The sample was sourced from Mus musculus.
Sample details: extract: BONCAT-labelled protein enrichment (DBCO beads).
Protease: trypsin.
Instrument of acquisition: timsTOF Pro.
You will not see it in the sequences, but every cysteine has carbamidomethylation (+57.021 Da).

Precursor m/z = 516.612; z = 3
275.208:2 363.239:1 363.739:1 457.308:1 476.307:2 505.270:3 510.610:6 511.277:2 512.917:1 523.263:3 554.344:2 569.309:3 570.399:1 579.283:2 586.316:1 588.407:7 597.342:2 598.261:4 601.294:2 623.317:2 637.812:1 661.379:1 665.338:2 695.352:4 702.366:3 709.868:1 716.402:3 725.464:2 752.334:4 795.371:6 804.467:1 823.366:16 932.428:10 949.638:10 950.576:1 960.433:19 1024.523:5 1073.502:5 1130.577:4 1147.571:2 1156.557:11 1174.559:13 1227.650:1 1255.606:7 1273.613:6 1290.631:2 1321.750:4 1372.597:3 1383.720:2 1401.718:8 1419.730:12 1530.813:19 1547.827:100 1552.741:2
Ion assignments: 275.208 y2 +KK | 588.407 y5 +LTV | 725.464 y6 +H | 363.239 y6 2+ | 950.576 y9 +PGA | 1321.750 y12 +SQR | 661.379 y12 2+ | 598.261 b5 | 752.334 b7 +PG | 823.366 b8 +A | 960.433 b9 +H | 1073.502 b10 +L | 1174.559 b11 +T | 1273.613 b12 +V | 1401.718 b13 +K | 457.308 y4-H2O | 570.399 y5-H2O | 1156.557 b11-H2O | 1255.606 b12-H2O | 1383.720 b13-H2O | 795.371 a8 | 932.428 a9 | 510.610 prec-H2O 3+ | 1547.827 prec
Likeliest peptide: (pyro)-EDSQRPGAHLTVKK, moderate
Precursor neutral mass: 1546.814 Da